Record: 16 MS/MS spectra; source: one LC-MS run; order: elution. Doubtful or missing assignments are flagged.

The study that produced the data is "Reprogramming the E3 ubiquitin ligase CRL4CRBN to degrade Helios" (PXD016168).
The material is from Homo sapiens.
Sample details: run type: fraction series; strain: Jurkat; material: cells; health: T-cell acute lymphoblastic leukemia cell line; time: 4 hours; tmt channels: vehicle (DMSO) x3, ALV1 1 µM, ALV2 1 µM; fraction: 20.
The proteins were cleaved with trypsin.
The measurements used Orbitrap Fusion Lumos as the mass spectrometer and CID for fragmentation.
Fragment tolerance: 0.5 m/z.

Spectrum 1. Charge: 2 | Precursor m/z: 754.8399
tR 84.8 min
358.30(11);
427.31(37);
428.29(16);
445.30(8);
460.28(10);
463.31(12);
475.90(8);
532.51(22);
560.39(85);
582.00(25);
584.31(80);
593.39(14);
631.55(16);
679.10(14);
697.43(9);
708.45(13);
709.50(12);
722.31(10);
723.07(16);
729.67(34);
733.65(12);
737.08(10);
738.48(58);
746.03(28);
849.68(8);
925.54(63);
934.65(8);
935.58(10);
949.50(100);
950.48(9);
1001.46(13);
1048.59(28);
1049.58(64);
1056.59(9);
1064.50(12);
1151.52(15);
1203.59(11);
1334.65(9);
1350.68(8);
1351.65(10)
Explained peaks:
y4: 584.31
y7: 949.50
y8: 1064.50
y9: 1151.52
b1: 358.30
b2: 445.30
b3: 560.39
b6: 925.54
b7: 1056.59
b8: 1203.59
b9: 1334.65
b2-H2O: 427.31
prec-H2O++: 746.03
y7 isotope: 950.48
Call: [TMT6plex]-QSN[Deamidated]SYDMFMR (confidence 99%)
Theoretical neutral mass: 1507.6638 Da
Precursor error: +0.9 ppm
Bonds covered: 7 of 9
Order not shown by the fragments: S4-D6

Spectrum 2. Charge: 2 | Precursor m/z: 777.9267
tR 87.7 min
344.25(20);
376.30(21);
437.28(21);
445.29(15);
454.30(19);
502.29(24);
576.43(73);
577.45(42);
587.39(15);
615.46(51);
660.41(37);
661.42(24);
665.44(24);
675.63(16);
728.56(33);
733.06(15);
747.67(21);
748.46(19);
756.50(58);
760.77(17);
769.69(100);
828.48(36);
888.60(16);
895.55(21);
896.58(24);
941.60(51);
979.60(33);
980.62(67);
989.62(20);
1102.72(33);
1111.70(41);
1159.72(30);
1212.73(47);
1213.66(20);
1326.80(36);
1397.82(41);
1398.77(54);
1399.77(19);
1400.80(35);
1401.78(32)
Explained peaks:
y1: 376.30
y3: 576.43
y5: 748.46
y6: 895.55
y8: 1111.70
y9: 1212.73
b4: 660.41
b7: 979.60
y9 isotope: 1213.66
Call: [TMT6plex]-LTTDFGN[Deamidated]AEK[TMT6plex] (confidence 98%)
Theoretical neutral mass: 1553.8343 Da
Precursor error: +2.9 ppm
Bonds covered: 6 of 9
Order not shown by the fragments: T3-D4, G6-N7, A8-E9

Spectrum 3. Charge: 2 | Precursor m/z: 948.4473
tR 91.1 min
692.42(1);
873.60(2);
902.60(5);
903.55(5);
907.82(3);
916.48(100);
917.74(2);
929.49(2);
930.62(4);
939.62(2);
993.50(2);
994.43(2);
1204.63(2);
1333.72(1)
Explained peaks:
y7: 902.60
b4: 692.42
b7: 993.50
b10: 1333.72
Call: [TMT6plex]-GM[Oxidation]EEGEDNLLC[Carbamidomethyl]NLR isolated at M+1 (confidence 60%) or something unlisted (confidence 40%)

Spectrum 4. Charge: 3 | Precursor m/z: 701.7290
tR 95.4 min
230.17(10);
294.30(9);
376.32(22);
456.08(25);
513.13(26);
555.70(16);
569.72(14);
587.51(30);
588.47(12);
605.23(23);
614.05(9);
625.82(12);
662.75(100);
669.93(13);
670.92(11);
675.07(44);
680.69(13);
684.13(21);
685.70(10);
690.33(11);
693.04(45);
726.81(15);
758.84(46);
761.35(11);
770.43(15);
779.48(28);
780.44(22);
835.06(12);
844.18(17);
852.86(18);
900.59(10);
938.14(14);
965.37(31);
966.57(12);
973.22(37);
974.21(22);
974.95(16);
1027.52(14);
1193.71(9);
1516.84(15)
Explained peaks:
y6: 779.48
y10: 1193.71
y13: 1516.84
y13++: 758.84
b1: 587.51
b1++: 294.30
b4++: 456.08
b7++: 605.23
b8++: 662.75
b9++: 726.81
b10++: 770.43
b11++: 844.18
b12++: 900.59
b11-H2O++: 835.06
y6-H2O or b10-H2O++: 761.35
b13++ or y8: 965.37
b1 isotope: 588.47
Call: [TMT6plex]-K[TMT6plex]PPEN[Deamidated]LADQSFLER (confidence 90%)
Theoretical neutral mass: 2102.1414 Da
Precursor error: +11.3 ppm
Bonds covered: 8 of 13
Order not shown by the fragments: P2-E4, N5-A7, E13-R14

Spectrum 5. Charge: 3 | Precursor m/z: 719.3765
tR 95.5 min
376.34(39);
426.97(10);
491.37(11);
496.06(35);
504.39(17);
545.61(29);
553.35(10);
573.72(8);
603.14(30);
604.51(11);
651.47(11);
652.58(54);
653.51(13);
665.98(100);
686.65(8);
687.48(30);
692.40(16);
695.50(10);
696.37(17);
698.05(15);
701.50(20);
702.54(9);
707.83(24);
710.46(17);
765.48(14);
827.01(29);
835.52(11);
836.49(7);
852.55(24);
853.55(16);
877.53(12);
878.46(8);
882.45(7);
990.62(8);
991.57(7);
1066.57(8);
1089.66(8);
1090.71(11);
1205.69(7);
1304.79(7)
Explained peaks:
y1: 376.34
y2: 504.39
y3: 651.47
y4: 765.48
y5: 852.55
y5++: 426.97
y7: 1066.57
b6: 877.53
b7: 990.62
b7++: 496.06
b8: 1089.66
b8++: 545.61
b9++: 603.14
b10++: 652.58
y5-NH3: 835.52
y5-NH3 isotope: 836.49
y5 isotope: 853.55
b6 isotope: 878.46
Call: [TMT6plex]-DSGYPQIVDVSNM[Oxidation]QK[TMT6plex] isolated at M+1 (confidence 85%) or [TMT6plex]-DSGYPQ[Deamidated]IVDVSNM[Oxidation]QK[TMT6plex] (confidence 10%)
A deamidated peptide is hard to tell from a heavier isotope of the unmodified one.
Theoretical neutral mass: 2154.1033 Da
Bonds covered: 9 of 14
Order not shown by the fragments: D1-Q6

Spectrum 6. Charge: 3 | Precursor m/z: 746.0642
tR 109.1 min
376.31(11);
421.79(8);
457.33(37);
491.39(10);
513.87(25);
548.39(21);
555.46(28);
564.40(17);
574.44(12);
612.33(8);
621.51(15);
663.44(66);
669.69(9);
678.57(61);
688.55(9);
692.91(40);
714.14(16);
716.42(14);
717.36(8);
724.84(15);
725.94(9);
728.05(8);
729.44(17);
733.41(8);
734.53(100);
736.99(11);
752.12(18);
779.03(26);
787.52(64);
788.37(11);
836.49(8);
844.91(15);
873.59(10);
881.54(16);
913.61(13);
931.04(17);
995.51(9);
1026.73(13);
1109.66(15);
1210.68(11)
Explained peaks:
y1: 376.31
y2: 491.39
y3: 548.39
y4: 663.44
y5: 734.53
y6: 881.54
y7: 995.51
y8: 1109.66
y9: 1210.68
b4: 729.44
b5++: 421.79
b6: 913.61
b6++: 457.33
b7: 1026.73
b7++: 513.87
b8++: 564.40
b9++: 621.51
b10++: 678.57
b11++: 752.12
b12++: 787.52
b13++: 844.91
b14++: 873.59
y5-H2O: 716.42
y8++ or b8-H2O++: 555.46
y5-H2O isotope: 717.36
Call: [TMT6plex]-FQHSLAITNNFAN[Deamidated]GDK[TMT6plex] (confidence 99%)
Theoretical neutral mass: 2235.1690 Da
Precursor error: +0.8 ppm
Bonds covered: 12 of 15
Order not shown by the fragments: F1-S4

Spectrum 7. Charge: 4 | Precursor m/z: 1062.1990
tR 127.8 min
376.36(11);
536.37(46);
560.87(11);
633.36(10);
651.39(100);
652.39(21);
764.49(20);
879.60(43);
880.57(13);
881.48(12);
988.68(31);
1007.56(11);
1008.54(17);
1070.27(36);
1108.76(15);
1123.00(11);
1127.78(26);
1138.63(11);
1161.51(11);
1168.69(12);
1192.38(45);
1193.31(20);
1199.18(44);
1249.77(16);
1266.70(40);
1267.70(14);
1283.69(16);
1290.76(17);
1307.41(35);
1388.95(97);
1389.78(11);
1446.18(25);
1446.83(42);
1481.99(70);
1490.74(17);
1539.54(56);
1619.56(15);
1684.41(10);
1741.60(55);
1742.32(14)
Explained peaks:
y1: 376.36
y2: 536.37
y3: 651.39
y4: 764.49
y5: 879.60
y6: 1008.54
y7: 1168.69
y8: 1283.69
b8: 1138.63
b16++: 1070.27
b18++: 1192.38
b20++: 1307.41
b21++: 1388.95
b22++: 1446.83
b23++: 1481.99
b24++: 1539.54
b25++: 1619.56
b26++: 1684.41
b27++: 1741.60
y3-H2O: 633.36
b7-H2O: 1007.56
y3 isotope: 652.39
y5 isotope: 880.57
Call: [TMT6plex]-YQQTMGSLQ[Deamidated]PLC[Carbamidomethyl]HSDYDEDDYDADC[Carbamidomethyl]EDIDC[Carbamidomethyl]K[TMT6plex] (confidence 45%) or [TMT6plex]-YQQTMGSLQPLC[Carbamidomethyl]HSDYDEDDYDADC[Carbamidomethyl]EDIDC[Carbamidomethyl]K[TMT6plex] isolated at M+1 (confidence 40%) or something unlisted (confidence 15%)
A deamidated peptide is hard to tell from a heavier isotope of the unmodified one.

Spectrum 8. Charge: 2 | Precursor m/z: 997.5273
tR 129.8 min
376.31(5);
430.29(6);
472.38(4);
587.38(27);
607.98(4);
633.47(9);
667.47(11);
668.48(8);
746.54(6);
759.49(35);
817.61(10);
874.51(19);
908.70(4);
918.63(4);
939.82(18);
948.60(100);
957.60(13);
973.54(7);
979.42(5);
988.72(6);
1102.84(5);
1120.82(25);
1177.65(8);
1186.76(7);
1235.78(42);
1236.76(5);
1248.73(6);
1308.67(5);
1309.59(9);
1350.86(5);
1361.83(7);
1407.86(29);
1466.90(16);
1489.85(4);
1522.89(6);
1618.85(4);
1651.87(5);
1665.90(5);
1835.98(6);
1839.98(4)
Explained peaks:
y1: 376.31
y3: 633.47
y4: 746.54
y5: 817.61
y8: 1120.82
y9: 1235.78
y10: 1350.86
y11: 1407.86
y12: 1522.89
y13: 1651.87
b2: 472.38
b3: 587.38
b5: 759.49
b6: 874.51
b9: 1177.65
b10: 1248.73
b11: 1361.83
b12: 1489.85
b13: 1618.85
y8-H2O: 1102.84
prec-H2O++: 988.72
y9 isotope: 1236.76
Call: [TMT6plex]-IEDGN[Deamidated]DFGVAIQEK[TMT6plex] (confidence 99%)
Theoretical neutral mass: 1993.0410 Da
Precursor error: -0.5 ppm
Bonds covered: 11 of 13
Order not shown by the fragments: F7-V9

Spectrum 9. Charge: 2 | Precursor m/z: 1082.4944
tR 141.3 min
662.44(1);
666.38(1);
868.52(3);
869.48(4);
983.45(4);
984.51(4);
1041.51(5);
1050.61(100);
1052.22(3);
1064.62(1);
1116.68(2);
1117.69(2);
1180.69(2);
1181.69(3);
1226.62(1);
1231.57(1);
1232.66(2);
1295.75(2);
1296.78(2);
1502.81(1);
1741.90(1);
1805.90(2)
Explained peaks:
y5: 662.44
b4: 666.38
b6: 868.52
b7: 983.45
Call: [TMT6plex]-ESGYSDDEIM[Oxidation]ELWSTR isolated at M+1 (confidence 90%)
Theoretical neutral mass: 2161.9677 Da
Bonds covered: 4 of 15
Order not shown by the fragments: E1-Y4, S5-D6, E8-E11, L12-R16

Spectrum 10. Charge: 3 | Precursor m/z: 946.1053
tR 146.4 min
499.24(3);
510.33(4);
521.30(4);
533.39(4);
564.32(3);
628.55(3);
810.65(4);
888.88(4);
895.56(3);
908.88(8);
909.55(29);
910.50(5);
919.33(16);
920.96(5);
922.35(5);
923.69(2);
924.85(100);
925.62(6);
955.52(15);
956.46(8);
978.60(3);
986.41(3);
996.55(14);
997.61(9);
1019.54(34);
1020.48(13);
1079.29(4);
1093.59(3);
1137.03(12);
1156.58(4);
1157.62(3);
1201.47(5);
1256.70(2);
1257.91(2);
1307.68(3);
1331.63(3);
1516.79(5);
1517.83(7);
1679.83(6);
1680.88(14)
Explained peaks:
y4: 564.32
y8: 922.35
y9: 1019.54
y9++: 510.33
y10: 1156.58
b3: 533.39
b6: 909.55
b7: 996.55
b8: 1093.59
b9: 1256.70
b11: 1516.79
b12: 1679.83
b13++: 908.88
b17++: 1079.29
b20++: 1257.91
b7-H2O: 978.60
b6 isotope: 910.50
b7 isotope: 997.61
y9 isotope: 1020.48
y10 isotope: 1157.62
Call: [TMT6plex]-GFVYNVSPYMEYHPGGEDELM[Oxidation]R isolated at M+1 (confidence 99%)
Theoretical neutral mass: 2834.2883 Da
Bonds covered: 12 of 21
Order not shown by the fragments: G1-V3, Y4-V6, M10-E11, G15-E17, E19-L20, M21-R22

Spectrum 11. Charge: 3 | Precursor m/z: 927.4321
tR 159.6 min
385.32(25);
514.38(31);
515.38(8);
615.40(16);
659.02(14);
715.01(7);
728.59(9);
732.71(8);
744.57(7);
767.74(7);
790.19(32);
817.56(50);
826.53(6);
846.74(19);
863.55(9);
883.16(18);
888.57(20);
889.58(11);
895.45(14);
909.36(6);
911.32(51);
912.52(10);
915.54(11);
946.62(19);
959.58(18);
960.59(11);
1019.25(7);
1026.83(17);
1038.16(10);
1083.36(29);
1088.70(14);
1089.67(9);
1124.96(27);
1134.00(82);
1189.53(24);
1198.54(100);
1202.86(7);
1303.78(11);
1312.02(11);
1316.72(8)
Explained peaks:
y3: 385.32
y5: 615.40
y6: 728.59
y7: 888.57
y8: 959.58
y9: 1088.70
b11++: 790.19
b12++: 846.74
b13++: 911.32
b14++: 946.62
b15++: 1026.83
b16++: 1083.36
b5-H2O: 826.53
a6: 915.54
y4 or b2: 514.38
y11++ or b9++: 659.02
y12++ or b10++: 732.71
y7 isotope: 889.58
y8 isotope: 960.59
y9 isotope: 1089.67
Call: [TMT6plex]-HM[Oxidation]DSQVEDEFDLEAC[Carbamidomethyl]LTEPLR isolated at M+1 (confidence 80%) or [TMT6plex]-HM[Oxidation]DSQ[Deamidated]VEDEFDLEAC[Carbamidomethyl]LTEPLR (confidence 20%)
A deamidated peptide is hard to tell from a heavier isotope of the unmodified one.

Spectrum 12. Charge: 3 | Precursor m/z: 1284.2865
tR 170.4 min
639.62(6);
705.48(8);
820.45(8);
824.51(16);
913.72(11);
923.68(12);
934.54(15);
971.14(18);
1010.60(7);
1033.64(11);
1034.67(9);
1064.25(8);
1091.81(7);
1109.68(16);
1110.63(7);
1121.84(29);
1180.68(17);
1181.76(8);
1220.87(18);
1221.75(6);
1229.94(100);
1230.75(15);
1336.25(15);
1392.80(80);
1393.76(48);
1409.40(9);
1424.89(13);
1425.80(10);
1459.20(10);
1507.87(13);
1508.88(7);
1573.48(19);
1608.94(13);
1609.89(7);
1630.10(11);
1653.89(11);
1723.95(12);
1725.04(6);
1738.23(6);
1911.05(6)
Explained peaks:
y4: 705.48
y5: 820.45
y6: 934.54
y7: 1033.64
y8: 1180.68
y10: 1392.80
y11: 1507.87
y12: 1608.94
y13: 1723.95
b6: 824.51
b7: 923.68
b8: 1010.60
b9: 1109.68
b12: 1424.89
b14: 1653.89
b16++: 913.72
b17++: 971.14
b18++: 1064.25
b19++: 1121.84
b21++: 1229.94
b24++: 1409.40
b27++: 1573.48
b28++: 1630.10
b30++: 1738.23
b9-H2O: 1091.81
b21-H2O++: 1220.87
y7 isotope: 1034.67
b9 isotope: 1110.63
y8 isotope: 1181.76
y10 isotope: 1393.76
b12 isotope: 1425.80
y11 isotope: 1508.88
y12 isotope: 1609.89
y13 isotope: 1725.04
Call: [TMT6plex]-SVVGHDVSVSVETQGDDWDTDPDFVNDISEK[TMT6plex] isolated at M+1 (confidence 90%) or [TMT6plex]-SVVGHDVSVSVETQ[Deamidated]GDDWDTDPDFVNDISEK[TMT6plex] (confidence 10%)
A deamidated peptide is hard to tell from a heavier isotope of the unmodified one.
Theoretical neutral mass: 3848.8270 Da
Bonds covered: 19 of 30
Order not shown by the fragments: S1-D6, S10-E12, T13-Q14, G15-D16, P22-D23, S29-E30

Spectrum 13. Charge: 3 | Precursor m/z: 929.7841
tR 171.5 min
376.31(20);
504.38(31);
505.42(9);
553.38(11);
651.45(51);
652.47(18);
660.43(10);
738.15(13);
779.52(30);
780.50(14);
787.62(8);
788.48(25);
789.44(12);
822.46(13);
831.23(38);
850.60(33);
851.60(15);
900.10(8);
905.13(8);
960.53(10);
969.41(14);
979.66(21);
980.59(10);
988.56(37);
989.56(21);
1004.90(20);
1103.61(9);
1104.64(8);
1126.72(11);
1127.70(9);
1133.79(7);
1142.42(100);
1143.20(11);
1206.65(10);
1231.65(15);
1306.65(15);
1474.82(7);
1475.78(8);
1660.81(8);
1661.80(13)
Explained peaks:
y1: 376.31
y2: 504.38
y3: 651.45
y4: 779.52
y5: 850.60
y6: 979.66
y7: 1126.72
y13++: 900.10
b3: 660.43
b4: 788.48
b6: 988.56
b7: 1103.61
b8: 1231.65
b10: 1474.82
b10++: 738.15
b12: 1660.81
b12++: 831.23
b14++: 969.41
b15++: 1004.90
b17++: 1142.42
y2 isotope: 505.42
y3 isotope: 652.47
y4 isotope: 780.50
b4 isotope: 789.44
y5 isotope: 851.60
y6 isotope: 980.59
b6 isotope: 989.56
b7 isotope: 1104.64
y7 isotope: 1127.70
b10 isotope: 1475.78
Call: [TMT6plex]-DEWQSLDQNEDAFEAQFQK[TMT6plex] isolated at M+1 (confidence 50%) or [TMT6plex]-DEWQSLDQN[Deamidated]EDAFEAQFQK[TMT6plex] (confidence 35%) or [TMT6plex]-DEWQ[Deamidated]SLDQNEDAFEAQFQK[TMT6plex] (confidence 5%)
A deamidated peptide is hard to tell from a heavier isotope of the unmodified one.

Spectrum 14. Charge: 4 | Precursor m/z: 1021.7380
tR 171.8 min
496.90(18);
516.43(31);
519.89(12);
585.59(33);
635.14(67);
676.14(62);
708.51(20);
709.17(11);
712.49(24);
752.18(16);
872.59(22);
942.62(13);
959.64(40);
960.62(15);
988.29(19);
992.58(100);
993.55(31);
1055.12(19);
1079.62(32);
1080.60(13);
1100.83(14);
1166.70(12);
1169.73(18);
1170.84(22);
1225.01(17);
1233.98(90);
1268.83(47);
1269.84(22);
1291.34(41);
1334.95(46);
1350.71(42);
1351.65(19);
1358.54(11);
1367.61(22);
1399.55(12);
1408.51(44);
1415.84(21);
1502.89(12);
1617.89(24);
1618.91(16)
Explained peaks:
y7: 992.58
y7++: 496.90
y8: 1079.62
y9: 1166.70
y11: 1350.71
y11++: 676.14
y20++: 1055.12
y23++: 1233.98
y24++: 1291.34
y25++: 1334.95
y26++: 1408.51
b3: 516.43
b5: 712.49
b6: 872.59
b7: 959.64
b9: 1169.73
b9++: 585.59
b10: 1268.83
b10++: 635.14
b11: 1415.84
b11++: 708.51
b12: 1502.89
b12++: 752.18
b13: 1617.89
b16++: 988.29
b19++: 1100.83
b25++: 1367.61
b21-H2O++: 1170.84
b25-H2O++: 1358.54
y17++ or b7-NH3: 942.62
b7 isotope: 960.62
y7 isotope: 993.55
y8 isotope: 1080.60
b10 isotope: 1269.84
y11 isotope: 1351.65
b13 isotope: 1618.91
Call: [TMT6plex]-SQAPVC[Carbamidomethyl]SPLVFSDPLM[Oxidation]GPASASSSNPSSSPDDDSSK[TMT6plex] isolated at M+1 (confidence 90%)
Theoretical neutral mass: 4081.9138 Da
Bonds covered: 15 of 35
Order not shown by the fragments: S1-A3, P4-V5, P8-L9, P14-M16, G17-A19, S20-N25, P26-S27, P30-K36

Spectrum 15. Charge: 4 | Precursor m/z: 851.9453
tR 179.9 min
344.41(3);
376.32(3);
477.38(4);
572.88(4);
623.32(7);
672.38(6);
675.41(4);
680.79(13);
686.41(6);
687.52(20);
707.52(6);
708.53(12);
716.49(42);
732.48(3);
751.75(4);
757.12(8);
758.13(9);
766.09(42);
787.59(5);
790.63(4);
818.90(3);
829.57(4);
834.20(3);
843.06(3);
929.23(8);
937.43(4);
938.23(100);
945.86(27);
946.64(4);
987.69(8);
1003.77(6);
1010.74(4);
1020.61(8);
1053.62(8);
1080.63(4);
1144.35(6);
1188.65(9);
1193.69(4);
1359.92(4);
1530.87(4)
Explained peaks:
y1: 376.32
y2: 477.38
y4: 687.52
y4++: 344.41
y15++: 938.23
y18++: 1080.63
b4: 675.41
b5: 732.48
b11++: 680.79
b12++: 716.49
b13: 1530.87
b13++: 766.09
b24++: 1359.92
y15-H2O++: 929.23
b13-H2O++: 757.12
b19-H2O++: 1053.62
Call: [TMT6plex]-M[Oxidation]GQLGLGNQTDAVPSPAQIMYN[Deamidated]GQPITK[TMT6plex] (confidence 80%) or something unlisted (confidence 20%)

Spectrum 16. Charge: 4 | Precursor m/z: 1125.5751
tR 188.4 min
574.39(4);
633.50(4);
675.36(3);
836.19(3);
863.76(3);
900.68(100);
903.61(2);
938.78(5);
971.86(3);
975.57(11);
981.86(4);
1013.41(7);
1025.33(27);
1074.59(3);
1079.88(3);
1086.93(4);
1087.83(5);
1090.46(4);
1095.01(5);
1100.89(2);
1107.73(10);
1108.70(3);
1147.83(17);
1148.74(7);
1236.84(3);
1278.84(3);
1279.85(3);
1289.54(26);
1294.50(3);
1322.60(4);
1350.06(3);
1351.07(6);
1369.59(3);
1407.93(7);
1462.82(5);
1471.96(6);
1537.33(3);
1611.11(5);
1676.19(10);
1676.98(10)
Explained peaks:
y4: 633.50
y7: 903.61
y9: 1147.83
y9++: 574.39
y10: 1278.84
b22++: 1351.07
b24++: 1471.96
b25++: 1537.33
b26++: 1611.11
b27++: 1676.19
y9 isotope: 1148.74
y10 isotope: 1279.85
Call: [TMT6plex]-EGPEGAN[Deamidated]LFIYHLPQEFGDQDLLQMFMPFGNVVSAK[TMT6plex] isolated at M+1 (confidence 40%) or [TMT6plex]-EGPEGANLFIYHLPQEFGDQDLLQMFMPFGNVVSAK[TMT6plex] isolated at M+2 (confidence 35%) or [TMT6plex]-EGPEGANLFIYHLPQ[Deamidated]EFGDQDLLQMFMPFGNVVSAK[TMT6plex] isolated at M+1 (confidence 10%) or [TMT6plex]-EGPEGANLFIYHLPQEFGDQ[Deamidated]DLLQMFMPFGNVVSAK[TMT6plex] isolated at M+1 (confidence 5%)
A deamidated peptide is hard to tell from a heavier isotope of the unmodified one.